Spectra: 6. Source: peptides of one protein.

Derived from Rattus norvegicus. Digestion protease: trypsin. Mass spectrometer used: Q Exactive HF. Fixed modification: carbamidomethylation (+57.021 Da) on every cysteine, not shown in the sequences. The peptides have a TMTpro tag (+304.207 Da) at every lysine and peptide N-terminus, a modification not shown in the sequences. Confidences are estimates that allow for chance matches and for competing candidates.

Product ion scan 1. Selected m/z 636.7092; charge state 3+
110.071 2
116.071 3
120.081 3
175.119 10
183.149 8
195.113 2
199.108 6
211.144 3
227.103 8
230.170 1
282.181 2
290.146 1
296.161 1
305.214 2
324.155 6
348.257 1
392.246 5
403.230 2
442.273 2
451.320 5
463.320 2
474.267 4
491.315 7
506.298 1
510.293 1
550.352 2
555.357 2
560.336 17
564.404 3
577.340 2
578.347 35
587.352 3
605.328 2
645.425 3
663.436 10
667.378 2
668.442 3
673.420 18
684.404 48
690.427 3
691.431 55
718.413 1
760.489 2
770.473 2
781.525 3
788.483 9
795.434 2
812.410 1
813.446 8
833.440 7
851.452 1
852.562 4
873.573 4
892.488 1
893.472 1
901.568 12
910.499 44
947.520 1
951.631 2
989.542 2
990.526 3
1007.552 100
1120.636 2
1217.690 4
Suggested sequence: SVSIPIPPEPLALDR
P(correct): 99%
What each peak is:
175.119: y1
290.146: y2
403.230: y3
474.267: y4
587.352: y5
684.404: y6
813.446: y7
910.499: y8
1007.552: y9
1120.636: y10
1217.690: y11
506.298: y14^3
392.246: b1
491.315: b2
578.347: b3
691.431: b4
788.483: b5
901.568: b6
667.378: y6-NH3
795.434: y7-H2O
892.488: y8-H2O
893.472: y8-NH3
989.542: y9-H2O
990.526: y9-NH3
560.336: b3-H2O
673.420: b4-H2O
770.473: b5-H2O
463.320: a2
550.352: a3
663.436: a4
760.489: a5
873.573: a6
183.149: IP-CO internal
195.113: PP internal
199.108: PE-CO internal
211.144: IP internal
227.103: PE internal
282.181: PLA internal
324.155: PPE internal
510.293: PLALD internal
605.328: PPEPLA internal
305.214: cleaved tag

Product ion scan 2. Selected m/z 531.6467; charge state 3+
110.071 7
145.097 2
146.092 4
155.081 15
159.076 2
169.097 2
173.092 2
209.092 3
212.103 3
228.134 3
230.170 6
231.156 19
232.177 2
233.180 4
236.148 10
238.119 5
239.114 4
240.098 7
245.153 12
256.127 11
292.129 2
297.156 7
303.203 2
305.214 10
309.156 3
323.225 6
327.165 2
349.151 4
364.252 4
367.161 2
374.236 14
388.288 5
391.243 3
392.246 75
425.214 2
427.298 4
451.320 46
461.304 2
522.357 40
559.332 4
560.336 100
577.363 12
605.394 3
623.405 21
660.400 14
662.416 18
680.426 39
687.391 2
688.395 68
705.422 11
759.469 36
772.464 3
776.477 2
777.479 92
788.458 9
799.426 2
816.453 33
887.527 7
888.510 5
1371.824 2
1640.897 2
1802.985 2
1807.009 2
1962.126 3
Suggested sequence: SPAQQPGTAK
P(correct): 99%
What each peak is:
451.320: y1
522.357: y2
623.405: y3
680.426: y4
777.479: y5
392.246: b1
560.336: b3
688.395: b4
816.453: b5
605.394: y3-H2O
303.203: y3-H2O^2
662.416: y4-H2O
759.469: y5-H2O
887.527: y6-H2O
888.510: y6-NH3
799.426: b5-NH3
364.252: a1
461.304: a2
660.400: a4
788.458: a5
145.097: TA-CO internal
155.081: PG internal
159.076: GT internal
169.097: PA internal
173.092: TA internal
297.156: PAQ internal
327.165: PGTA internal
425.214: PAQQ internal
305.214: cleaved tag

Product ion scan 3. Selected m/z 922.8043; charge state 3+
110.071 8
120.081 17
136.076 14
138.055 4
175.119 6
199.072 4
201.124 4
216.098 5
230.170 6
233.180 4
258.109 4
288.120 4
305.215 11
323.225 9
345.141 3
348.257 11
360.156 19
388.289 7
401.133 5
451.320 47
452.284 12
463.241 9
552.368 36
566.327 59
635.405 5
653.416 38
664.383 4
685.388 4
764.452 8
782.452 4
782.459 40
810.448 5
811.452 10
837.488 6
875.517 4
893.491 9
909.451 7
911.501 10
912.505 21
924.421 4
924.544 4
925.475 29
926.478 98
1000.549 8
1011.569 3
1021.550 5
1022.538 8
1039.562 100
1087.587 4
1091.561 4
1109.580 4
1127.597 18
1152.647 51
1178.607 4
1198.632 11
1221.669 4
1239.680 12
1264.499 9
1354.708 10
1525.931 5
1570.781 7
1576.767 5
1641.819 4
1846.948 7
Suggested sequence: FNPFDLISDSEASQEETTK
P(correct): 99%
What each peak is:
451.320: y1
552.368: y2
653.416: y3
782.459: y4
911.501: y5
1039.562: y6
452.284: b1
566.327: b2
810.448: b4
925.475: b5
635.405: y3-H2O
764.452: y4-H2O
893.491: y5-H2O
1022.538: y6-NH3
782.452: a4
201.124: IS internal
216.098: SQ internal
258.109: QE internal
288.120: SEA internal
345.141: SQE internal
360.156: PFD internal
120.081: imm F
305.215: cleaved tag

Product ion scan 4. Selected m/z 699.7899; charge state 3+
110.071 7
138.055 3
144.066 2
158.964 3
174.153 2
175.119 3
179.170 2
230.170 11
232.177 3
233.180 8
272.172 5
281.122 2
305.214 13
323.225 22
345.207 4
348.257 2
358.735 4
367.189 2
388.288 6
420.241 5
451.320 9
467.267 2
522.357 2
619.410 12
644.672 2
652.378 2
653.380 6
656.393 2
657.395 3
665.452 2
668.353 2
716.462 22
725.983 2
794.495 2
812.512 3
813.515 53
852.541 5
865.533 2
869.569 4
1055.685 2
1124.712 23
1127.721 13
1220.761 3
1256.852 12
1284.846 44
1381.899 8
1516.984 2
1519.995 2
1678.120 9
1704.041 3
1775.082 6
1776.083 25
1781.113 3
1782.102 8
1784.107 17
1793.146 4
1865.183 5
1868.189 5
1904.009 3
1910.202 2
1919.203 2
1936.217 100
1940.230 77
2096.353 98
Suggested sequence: DKKPPPAK
P(correct): 99%
What each peak is:
451.320: y1
522.357: y2
619.410: y3
716.462: y4
358.735: y4^2
813.515: y5
1678.120: y7
420.241: b1
852.541: b2
1284.846: b3
1381.899: b4
1256.852: a3
305.214: cleaved tag

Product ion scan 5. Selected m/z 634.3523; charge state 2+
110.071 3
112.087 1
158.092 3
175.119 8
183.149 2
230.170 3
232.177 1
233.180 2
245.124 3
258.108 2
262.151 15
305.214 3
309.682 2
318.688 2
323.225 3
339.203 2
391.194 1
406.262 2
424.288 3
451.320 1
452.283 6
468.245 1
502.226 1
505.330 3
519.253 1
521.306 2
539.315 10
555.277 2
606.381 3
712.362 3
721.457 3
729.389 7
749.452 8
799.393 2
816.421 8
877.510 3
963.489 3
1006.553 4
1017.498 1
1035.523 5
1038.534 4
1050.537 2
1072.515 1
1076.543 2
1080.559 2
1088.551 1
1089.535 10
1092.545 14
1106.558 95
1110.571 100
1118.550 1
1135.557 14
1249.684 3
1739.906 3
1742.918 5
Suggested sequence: FSPIQESR
P(correct): 99%
What each peak is:
175.119: y1
262.151: y2
391.194: y3
519.253: y4
729.389: y6
816.421: y7
452.283: b1
539.315: b2
749.452: b4
877.510: b5
1006.553: b6
158.092: y1-NH3
245.124: y2-NH3
502.226: y4-NH3
712.362: y6-NH3
799.393: y7-NH3
521.306: b2-H2O
424.288: a1
721.457: a4
339.203: PIQ internal
468.245: PIQE internal
555.277: PIQES internal
112.087: imm R-NH3
305.214: cleaved tag

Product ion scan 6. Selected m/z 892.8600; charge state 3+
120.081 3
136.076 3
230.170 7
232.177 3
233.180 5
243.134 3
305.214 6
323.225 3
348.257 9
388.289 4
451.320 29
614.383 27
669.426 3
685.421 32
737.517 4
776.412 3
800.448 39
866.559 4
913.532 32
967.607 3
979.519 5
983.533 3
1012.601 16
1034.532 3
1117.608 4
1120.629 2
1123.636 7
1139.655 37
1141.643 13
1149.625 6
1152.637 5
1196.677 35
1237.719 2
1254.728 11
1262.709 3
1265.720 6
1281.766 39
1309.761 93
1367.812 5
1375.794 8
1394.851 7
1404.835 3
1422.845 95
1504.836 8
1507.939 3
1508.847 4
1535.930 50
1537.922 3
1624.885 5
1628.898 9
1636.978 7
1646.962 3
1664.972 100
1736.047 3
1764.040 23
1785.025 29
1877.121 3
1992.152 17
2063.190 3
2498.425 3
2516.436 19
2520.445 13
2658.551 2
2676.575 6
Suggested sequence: KETGDGIILEVLDAYK
P(correct): 99%
What each peak is:
451.320: y1
614.383: y2
685.421: y3
800.448: y4
913.532: y5
1012.601: y6
1141.643: y7
1254.728: y8
1367.812: y9
1537.922: y11
737.517: b1
866.559: b2
967.607: b3
1139.655: b5
1196.677: b6
1309.761: b7
1422.845: b8
1535.930: b9
1664.972: b10
1764.040: b11
1877.121: b12
1992.152: b13
2063.190: b14
1123.636: y7-H2O
1404.835: b8-H2O
1646.962: b10-H2O
1281.766: a7
1394.851: a8
1507.939: a9
1636.978: a10
1736.047: a11
2676.575: prec
243.134: LE internal
136.076: imm Y
305.214: cleaved tag

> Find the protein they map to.
Protein piccolo (Pclo, Q9JKS6).